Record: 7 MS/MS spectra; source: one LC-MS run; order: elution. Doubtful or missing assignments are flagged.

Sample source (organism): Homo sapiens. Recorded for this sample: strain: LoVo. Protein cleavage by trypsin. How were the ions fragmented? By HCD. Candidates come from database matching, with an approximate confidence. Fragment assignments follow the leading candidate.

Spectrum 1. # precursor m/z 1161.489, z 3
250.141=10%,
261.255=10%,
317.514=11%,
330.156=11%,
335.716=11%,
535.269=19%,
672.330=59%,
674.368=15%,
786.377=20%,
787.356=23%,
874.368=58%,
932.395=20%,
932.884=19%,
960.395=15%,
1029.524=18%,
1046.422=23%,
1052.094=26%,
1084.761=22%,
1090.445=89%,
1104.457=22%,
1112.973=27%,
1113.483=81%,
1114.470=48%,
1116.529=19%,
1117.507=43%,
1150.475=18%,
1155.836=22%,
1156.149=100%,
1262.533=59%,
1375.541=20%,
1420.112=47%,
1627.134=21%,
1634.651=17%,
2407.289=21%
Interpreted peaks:
- 535.27: y5
- 672.33: y6
- 786.38: y7
- 874.37: y16 2+
- 1052.09: y30 3+
- 1104.46: y20-NH3 2+
- 1112.97: y20 2+
- 1116.53: y10
- 1155.84: p-NH3 3+
- 1262.53: y23 2+
- 1375.54: y25-NH3 2+
- 1634.65: y31 2+
Leading candidate: TLNGGSDAQDGNQPQHN[Deamidated]GESNEDSKDNHEASTK
Confidence: 70%
Lower-ranked matches: TLNGGSDAQDGNQPQHNGESNEDSKDN[Deamidated]HEASTK (5%); TLNGGSDAQDGNQPQHNGESN[Deamidated]EDSKDNHEASTK (5%); TLNGGSDAQDGNQPQ[Deamidated]HNGESNEDSKDNHEASTK (5%)
Organism: Homo sapiens

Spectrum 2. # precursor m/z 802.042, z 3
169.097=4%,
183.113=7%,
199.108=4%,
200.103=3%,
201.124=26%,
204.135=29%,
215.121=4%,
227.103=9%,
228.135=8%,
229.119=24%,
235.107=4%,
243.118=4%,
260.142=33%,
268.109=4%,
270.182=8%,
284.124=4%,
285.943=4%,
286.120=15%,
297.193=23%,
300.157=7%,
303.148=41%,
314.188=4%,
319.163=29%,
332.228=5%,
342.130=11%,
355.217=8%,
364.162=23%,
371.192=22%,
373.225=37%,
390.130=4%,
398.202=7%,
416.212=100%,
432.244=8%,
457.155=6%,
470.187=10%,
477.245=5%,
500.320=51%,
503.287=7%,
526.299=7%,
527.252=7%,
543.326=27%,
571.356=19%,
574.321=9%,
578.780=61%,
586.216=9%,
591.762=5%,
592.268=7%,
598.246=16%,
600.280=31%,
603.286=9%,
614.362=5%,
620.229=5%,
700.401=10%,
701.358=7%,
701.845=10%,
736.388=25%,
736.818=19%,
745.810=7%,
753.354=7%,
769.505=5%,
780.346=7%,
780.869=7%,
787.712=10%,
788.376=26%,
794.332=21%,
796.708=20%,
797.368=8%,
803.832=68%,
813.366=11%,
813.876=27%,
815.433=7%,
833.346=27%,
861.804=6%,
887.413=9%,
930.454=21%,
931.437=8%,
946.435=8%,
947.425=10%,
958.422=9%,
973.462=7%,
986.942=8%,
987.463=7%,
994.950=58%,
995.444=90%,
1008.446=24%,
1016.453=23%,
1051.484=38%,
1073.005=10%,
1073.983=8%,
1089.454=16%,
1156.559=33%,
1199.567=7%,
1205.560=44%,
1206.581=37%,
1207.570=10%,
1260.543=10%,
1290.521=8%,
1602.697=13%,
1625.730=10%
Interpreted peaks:
- 200.10: b3-NH3 2+
- 204.14: y2
- 284.12: internal PEG
- 286.12: b2-NH3
- 297.19: internal PAK
- 303.15: b2
- 332.23: y3
- 342.13: internal PED
- 364.16: internal PEH
- 457.16: internal PEDD
- 470.19: internal PEGGE
- 477.25: internal LPEH
- 500.32: y5
- 571.36: y6
- 578.78: y11 2+
- 700.40: y7
- 813.37: y16 2+
- 815.43: y8
- 930.45: y9
- 946.44: y18 2+
- 987.46: b8-H2O
- 994.95: y19 2+
- 995.44: y19 2+ isotope
- 1051.48: y20 2+
- 1156.56: y11
- 1625.73: y16
Leading candidate: [Carbamyl]-MKLPEHPEGGEPEDDEAPAKGK
Confidence: 98%
Lower-ranked matches: none
Formula: C101H158N28O38S | Theoretical neutral mass: 2403.1013 Da | Organism: Homo sapiens

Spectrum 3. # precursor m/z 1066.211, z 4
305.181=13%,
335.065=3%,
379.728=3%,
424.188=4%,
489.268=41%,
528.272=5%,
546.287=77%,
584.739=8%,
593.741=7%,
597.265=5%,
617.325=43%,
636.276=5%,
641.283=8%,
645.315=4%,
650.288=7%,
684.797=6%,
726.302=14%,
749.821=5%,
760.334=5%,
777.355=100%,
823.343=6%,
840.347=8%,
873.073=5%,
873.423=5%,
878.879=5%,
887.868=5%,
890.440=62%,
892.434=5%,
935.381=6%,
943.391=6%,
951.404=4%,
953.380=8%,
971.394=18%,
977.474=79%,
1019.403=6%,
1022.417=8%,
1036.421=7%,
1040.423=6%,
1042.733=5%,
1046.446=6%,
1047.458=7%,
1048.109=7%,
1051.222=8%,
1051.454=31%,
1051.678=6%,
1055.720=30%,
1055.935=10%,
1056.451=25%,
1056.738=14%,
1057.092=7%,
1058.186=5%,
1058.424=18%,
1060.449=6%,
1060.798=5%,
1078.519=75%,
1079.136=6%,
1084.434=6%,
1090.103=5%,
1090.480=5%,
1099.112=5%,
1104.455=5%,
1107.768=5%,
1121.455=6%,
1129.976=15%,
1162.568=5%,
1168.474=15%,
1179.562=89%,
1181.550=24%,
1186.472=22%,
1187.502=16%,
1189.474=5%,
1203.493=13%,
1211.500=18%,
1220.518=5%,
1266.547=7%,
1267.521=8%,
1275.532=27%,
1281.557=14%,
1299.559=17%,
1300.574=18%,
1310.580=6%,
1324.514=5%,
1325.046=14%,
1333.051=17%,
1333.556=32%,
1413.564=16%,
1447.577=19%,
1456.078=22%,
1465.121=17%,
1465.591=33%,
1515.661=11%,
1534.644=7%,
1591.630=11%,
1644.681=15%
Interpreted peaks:
- 305.18: y3
- 489.27: y5
- 528.27: y6-H2O
- 546.29: y6
- 584.74: b10-H2O 2+
- 593.74: b10 2+
- 597.27: b5
- 617.33: y7
- 641.28: b11-H2O 2+
- 650.29: b11 2+
- 684.80: b12-H2O 2+
- 726.30: b6
- 749.82: b13-NH3 2+
- 760.33: y8-NH3
- 777.36: y8
- 840.35: b7
- 873.42: y9-NH3
- 890.44: y9
- 943.39: a8
- 951.40: b16 2+
- 953.38: b8-H2O
- 971.39: b8
- 977.47: y10
- 1040.42: b9-H2O
- 1051.45: y19-NH3 2+
- 1058.42: b9
- 1078.52: y11
- 1121.46: b19-NH3 2+
- 1129.98: b19 2+
- 1168.47: b10-H2O
- 1179.56: y12
- 1186.47: b10
- 1211.50: b20 2+
- 1266.55: b21-H2O 2+
- 1275.53: b21 2+
- 1281.56: b11-H2O
- 1299.56: b11
- 1300.57: y23-H2O 2+
- 1324.51: b22-NH3 2+
- 1333.05: b22 2+
- 1333.56: b22 2+ isotope
- 1447.58: b24-H2O 2+
- 1515.66: b13
- 1644.68: b14
Leading candidate: ETQTHENMSQLSEEEQNKDYQDC[Carbamidomethyl]SK[Carbamyl]TTSLC[Carbamidomethyl]AGPSASK
Confidence: 99%
Lower-ranked matches: none
Formula: C169H269N51O72S3 | Theoretical neutral mass: 4260.8118 Da | Organism: Homo sapiens

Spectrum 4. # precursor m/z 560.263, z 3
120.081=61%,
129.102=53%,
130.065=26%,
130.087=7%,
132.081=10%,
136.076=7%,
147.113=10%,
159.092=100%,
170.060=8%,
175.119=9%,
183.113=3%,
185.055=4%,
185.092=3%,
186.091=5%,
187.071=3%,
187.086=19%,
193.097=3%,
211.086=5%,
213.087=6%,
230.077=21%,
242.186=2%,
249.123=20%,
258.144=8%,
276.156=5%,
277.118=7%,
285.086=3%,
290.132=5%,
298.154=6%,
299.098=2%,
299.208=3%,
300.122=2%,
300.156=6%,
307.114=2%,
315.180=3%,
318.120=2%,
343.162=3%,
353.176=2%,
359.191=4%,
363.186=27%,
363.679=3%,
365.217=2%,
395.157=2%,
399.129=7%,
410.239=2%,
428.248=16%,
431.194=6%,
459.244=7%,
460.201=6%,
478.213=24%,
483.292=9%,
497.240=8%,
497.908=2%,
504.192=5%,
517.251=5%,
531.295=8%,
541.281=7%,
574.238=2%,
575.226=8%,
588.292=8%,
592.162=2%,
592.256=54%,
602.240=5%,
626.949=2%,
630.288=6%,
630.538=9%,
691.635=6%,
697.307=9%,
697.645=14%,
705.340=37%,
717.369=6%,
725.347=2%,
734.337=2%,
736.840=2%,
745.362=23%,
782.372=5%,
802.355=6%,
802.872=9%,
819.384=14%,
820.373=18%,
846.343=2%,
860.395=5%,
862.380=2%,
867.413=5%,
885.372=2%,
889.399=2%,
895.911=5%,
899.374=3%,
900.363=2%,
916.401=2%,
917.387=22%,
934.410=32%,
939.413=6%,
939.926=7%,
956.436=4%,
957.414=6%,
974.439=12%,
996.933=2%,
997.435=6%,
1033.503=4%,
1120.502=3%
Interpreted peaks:
- 129.10: y1-H2O
- 130.09: y1-NH3
- 147.11: y1
- 159.09: imm W
- 187.07: internal GE
- 230.08: internal N[Deamidated]N
- 242.19: b2
- 258.14: y2-H2O
- 276.16: y2
- 299.21: b3
- 300.16: internal LGE
- 343.16: internal N[Deamidated]NL
- 353.18: y6 2+
- 363.19: y3
- 410.24: b4-H2O
- 428.25: b4
- 431.19: internal LGEM
- 460.20: y4-H2O
- 478.21: y4
- 504.19: internal GEMW
- 541.28: b5-H2O
- 575.23: y5-NH3
- 592.26: y5
- 705.34: y6
- 717.37: a6
- 745.36: b6
- 802.36: y7-NH3
- 819.38: y7
- 860.40: b7
- 916.40: y8-H2O
- 917.39: y8-NH3
- 934.41: y8
- 956.44: b8-H2O
- 957.41: b8-NH3
- 974.44: b8
Leading candidate: KLGEMWN[Deamidated]NLNDSEK
Confidence: 95%
Lower-ranked matches: none
Formula: C71H111N19O26S | Theoretical neutral mass: 1677.7668 Da | Organism: Homo sapiens

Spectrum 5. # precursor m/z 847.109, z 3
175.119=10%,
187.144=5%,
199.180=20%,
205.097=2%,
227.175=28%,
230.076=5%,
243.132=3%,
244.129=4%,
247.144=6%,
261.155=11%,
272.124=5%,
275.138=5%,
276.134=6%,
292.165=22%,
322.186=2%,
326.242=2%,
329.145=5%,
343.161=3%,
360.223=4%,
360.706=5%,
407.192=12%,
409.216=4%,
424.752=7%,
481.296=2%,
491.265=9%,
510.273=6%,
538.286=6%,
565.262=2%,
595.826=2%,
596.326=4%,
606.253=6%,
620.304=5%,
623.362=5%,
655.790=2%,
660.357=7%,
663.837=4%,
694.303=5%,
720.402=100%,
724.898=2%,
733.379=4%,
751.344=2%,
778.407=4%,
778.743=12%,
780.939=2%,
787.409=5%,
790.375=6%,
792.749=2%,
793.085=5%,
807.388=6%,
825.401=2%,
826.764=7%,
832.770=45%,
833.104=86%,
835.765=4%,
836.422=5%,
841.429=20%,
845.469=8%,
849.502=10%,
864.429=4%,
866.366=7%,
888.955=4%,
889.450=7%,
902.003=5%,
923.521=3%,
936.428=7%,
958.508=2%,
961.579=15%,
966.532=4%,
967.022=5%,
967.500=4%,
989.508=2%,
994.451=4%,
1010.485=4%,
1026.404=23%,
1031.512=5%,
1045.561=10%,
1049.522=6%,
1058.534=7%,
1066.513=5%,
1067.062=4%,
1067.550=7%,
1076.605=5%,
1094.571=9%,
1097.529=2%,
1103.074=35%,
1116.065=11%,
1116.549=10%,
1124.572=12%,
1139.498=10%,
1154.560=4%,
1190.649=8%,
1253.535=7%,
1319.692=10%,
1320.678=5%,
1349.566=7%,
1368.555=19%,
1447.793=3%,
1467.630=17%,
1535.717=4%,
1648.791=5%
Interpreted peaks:
- 175.12: y1
- 275.14: b2-NH3
- 292.17: b2
- 322.19: y2
- 343.16: internal NDI
- 360.71: y6 2+
- 407.19: b3
- 409.22: y3
- 424.75: y7 2+
- 481.30: y8 2+
- 565.26: b5
- 595.83: y10 2+
- 660.36: y11 2+
- 694.30: b6
- 720.40: y6
- 792.75: y20 3+
- 793.09: y20 3+ isotope
- 807.39: b7
- 841.43: p-NH3 3+
- 936.43: b8
- 961.58: y8
- 1031.51: b9-H2O
- 1049.52: b9
- 1067.06: y18 2+
- 1076.61: y9
- 1116.07: y19-NH3 2+
- 1124.57: y19 2+
- 1190.65: y10
- 1319.69: y11
Leading candidate: YKDGTELELK[Carbamyl]ENDIKPLTSFR
Confidence: 95%
Lower-ranked matches: none
Formula: C112H179N29O38 | Theoretical neutral mass: 2538.2966 Da | Organism: Homo sapiens

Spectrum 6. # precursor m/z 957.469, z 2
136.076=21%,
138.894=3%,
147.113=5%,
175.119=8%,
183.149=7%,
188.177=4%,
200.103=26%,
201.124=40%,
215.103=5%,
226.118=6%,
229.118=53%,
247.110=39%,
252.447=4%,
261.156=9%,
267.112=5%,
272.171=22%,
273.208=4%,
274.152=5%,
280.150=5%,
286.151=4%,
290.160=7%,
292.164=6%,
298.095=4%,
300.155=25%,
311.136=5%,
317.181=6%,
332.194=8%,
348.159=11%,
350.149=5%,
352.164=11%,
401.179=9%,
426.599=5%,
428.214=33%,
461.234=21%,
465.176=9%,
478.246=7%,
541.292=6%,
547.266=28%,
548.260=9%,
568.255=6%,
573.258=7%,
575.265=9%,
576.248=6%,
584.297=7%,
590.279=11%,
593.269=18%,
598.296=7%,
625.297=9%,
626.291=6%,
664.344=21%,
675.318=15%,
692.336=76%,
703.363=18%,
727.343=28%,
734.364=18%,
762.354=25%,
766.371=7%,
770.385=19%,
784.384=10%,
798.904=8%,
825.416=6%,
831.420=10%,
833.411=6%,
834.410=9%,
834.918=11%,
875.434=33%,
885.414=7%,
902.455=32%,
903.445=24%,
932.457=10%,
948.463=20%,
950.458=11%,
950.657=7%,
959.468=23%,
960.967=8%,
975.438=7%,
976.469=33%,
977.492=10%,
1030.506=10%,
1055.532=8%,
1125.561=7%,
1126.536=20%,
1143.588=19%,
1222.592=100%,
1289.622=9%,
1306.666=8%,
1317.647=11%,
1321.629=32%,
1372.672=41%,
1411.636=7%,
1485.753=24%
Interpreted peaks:
- 147.11: y1
- 201.12: a2
- 229.12: b2
- 261.16: y2
- 300.16: b3
- 332.19: y3
- 428.21: b4
- 461.23: y4
- 541.29: b5
- 573.26: y5-NH3
- 590.28: y5
- 703.36: y6
- 798.90: y14-NH3 2+
- 831.42: y7
- 834.41: y15-NH3 2+
- 834.92: y15-NH3 2+ isotope
- 902.46: y8
- 948.46: p-NH3 2+
- 1030.51: y9
- 1143.59: y10
- 1306.67: b12-NH3
- 1372.67: y12
- 1485.75: y13
Leading candidate: DLAQINDLQAQLEEANK as its M+1 isotope
Confidence: 90%
Lower-ranked matches: none
Formula: C80H133N23O31 | Theoretical neutral mass: 1911.9538 Da | Organism: Homo sapiens

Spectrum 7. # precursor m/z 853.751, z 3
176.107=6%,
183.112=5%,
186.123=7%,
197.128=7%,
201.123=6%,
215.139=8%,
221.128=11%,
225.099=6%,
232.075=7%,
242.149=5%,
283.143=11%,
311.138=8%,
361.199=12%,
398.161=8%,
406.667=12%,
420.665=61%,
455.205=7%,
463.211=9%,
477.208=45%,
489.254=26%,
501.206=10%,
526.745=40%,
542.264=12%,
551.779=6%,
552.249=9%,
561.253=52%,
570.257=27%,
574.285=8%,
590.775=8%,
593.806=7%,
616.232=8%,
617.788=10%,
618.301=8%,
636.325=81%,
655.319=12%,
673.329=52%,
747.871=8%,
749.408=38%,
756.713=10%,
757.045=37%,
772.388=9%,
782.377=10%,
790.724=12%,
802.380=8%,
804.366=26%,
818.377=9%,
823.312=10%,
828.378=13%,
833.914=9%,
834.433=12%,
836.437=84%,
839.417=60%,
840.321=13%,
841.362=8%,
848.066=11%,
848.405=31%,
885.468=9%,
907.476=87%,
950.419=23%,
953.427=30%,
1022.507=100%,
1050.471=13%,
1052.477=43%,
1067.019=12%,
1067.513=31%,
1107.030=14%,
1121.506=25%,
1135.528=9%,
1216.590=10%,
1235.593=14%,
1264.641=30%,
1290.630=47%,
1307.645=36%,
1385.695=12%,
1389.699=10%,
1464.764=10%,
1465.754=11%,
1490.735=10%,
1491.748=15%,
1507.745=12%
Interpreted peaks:
- 183.11: internal SL-H2O
- 201.12: internal SL
- 221.13: a2
- 225.10: internal SH
- 361.20: y2
- 420.67: b7 2+
- 477.21: b8 2+
- 489.25: y3
- 501.21: b4
- 526.75: b9 2+
- 561.25: b10-H2O 2+
- 570.26: b10 2+
- 616.23: b5
- 617.79: b11-H2O 2+
- 636.33: y4
- 655.32: b12 2+
- 749.41: y5
- 818.38: b15-NH3 2+
- 836.44: y6
- 840.32: b7
- 848.07: p-NH3 3+
- 848.41: p-NH3 3+ isotope
- 907.48: y7
- 953.43: b8
- 1022.51: y8
- 1052.48: b9
- 1121.51: b10-H2O
- 1290.63: y11-NH3
- 1307.65: y11
- 1490.74: y13-NH3
- 1491.75: y13-NH3 isotope
- 1507.75: y13
Leading candidate: FTHDDSHLVSLGGK[Carbamyl]DASIFQWR
Confidence: 99%
Lower-ranked matches: none
Formula: C114H167N33O35 | Theoretical neutral mass: 2558.2302 Da | Organism: Homo sapiens